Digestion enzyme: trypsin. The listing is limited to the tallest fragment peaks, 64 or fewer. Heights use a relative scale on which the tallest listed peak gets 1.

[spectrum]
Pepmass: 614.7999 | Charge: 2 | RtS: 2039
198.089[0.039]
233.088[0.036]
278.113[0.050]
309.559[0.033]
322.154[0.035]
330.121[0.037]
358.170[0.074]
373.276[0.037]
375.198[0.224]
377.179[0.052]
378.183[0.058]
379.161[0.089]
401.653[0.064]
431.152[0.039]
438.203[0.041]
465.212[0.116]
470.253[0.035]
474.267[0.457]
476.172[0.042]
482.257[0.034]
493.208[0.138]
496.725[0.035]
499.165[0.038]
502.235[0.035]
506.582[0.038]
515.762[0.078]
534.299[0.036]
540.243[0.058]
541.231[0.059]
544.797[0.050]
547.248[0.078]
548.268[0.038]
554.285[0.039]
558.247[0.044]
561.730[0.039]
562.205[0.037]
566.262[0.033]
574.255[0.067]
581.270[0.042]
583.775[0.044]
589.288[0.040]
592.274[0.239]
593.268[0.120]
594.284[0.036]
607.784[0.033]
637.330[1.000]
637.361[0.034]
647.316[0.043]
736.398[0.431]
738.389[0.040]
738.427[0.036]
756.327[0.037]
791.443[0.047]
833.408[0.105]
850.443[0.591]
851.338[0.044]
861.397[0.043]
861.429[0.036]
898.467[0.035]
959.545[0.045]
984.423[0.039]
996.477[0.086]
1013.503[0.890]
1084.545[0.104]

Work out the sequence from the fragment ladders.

The precursor's neutral mass is 1227.585 Da, given m/z 614.7999 and charge 2+.

y ions: C-terminus first, starting mass water plus a proton (19.018):
y? 375.198: +356.180 = an unassigned stretch
y? 474.267: +99.069 = V
y? 637.330: +163.063 = Y
y? 736.398: +99.068 = V
y? 850.443: +114.045 = N
y? 1013.503: +163.060 = Y
y? 1084.545: +71.042 = A
End of the y ladder to MH+: 144.05 = S with the terminal +57.02

Reading from the N-terminal end, the b series starts at a proton (1.007):
b? 379.161: +378.154 = an unassigned stretch
b? 493.208: +114.047 = N
b? 592.274: +99.066 = V

These singly charged ions give only part of the sequence: [Carbamidomethyl]-SAYNVYV<356.180>.

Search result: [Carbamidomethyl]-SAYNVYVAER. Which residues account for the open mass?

356.180 = AER (calculated 356.181)
The whole peptide comes to 1227.588 Da, against 1227.585 measured.

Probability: 85%
Ion assignments: b2-H2O (198.089) | internal YN (278.113) | y3-NH3 (358.170) | y3 (375.198) | internal YNV (377.179) | b3 (379.161) | a4 (465.212) | y4 (474.267) | b4-NH3 (476.172) | b4 (493.208) | internal YNVY (540.243) | b5-H2O (574.255) | b5 (592.274) | y5 (637.330) | y6 (736.398) | y7-NH3 (833.408) | y7 (850.443) | y8-NH3 (996.477) | y8 (1013.503) | y9 (1084.545)